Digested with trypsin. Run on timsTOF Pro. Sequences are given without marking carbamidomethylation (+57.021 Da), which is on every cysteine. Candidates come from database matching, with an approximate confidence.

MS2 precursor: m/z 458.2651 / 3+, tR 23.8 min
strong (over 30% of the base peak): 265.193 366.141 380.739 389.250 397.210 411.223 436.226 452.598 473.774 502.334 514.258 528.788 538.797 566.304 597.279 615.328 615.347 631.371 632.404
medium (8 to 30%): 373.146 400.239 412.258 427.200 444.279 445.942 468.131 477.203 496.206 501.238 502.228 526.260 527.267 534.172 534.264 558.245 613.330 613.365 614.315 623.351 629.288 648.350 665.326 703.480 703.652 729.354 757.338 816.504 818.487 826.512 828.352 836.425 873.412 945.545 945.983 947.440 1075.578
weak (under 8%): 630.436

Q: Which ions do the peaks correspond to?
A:
389.25: y3+
502.33: y4+
631.37: y5+
816.50: y7+
945.55: y8+
566.30: y10++
614.32: b6+
436.23: b8++
613.37: y5-H2O+
400.24: y7-NH3++
528.79: y9-H2O++
411.22: b4-NH3+
597.28: b6-NH3+
452.60: p-NH3+++

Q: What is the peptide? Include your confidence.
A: KIGEEGKELLTR, probability 0.99

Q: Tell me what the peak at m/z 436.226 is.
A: Peak at m/z 436.226, assigned b8++: the first 8 residues (KIGEEGKE), charge 2+.

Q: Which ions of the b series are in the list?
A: b6 and b8.